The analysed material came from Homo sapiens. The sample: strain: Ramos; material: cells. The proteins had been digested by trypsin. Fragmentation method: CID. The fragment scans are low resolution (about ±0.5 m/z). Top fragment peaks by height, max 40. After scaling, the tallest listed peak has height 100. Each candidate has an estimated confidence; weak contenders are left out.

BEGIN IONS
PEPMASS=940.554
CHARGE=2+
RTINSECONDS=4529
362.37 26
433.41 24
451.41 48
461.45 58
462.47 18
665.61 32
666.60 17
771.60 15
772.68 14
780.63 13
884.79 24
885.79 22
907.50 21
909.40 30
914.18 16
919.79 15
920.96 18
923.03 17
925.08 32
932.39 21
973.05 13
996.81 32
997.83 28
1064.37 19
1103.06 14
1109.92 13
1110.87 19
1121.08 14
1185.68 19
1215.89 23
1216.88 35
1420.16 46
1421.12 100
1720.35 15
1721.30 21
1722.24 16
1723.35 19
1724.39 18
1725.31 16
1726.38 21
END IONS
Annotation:
- 451.41: y1 +K[TMTpro]
- 665.61: y3 +TL
- 780.63: y4 +D
- 909.40: y5 +E
- 996.81: y6 +S
- 1109.92: y7 +I
- 1420.16: y10 +PNV
- 362.37: b1 +[TMTpro]-G
- 461.45: b2 +V
- 771.60: b5 +PNV
- 884.79: b6 +I
- 1215.89: b9 +SED
- 433.41: a2 or y1-H2O
- 462.47: b2 13C
- 666.60: y3 13C
What it could be:
1. [TMTpro]-GVPNVISEDTLK[TMTpro] [very high]
Molecular formula: C71[13C]14H144N16[15N]4O26 | Theoretical neutral mass: 1879.0912 Da | Bond coverage: 8 of 11 | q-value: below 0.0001 | Source protein: FHF complex subunit HOOK interacting protein 2A (FHIP2A, Q5W0V3)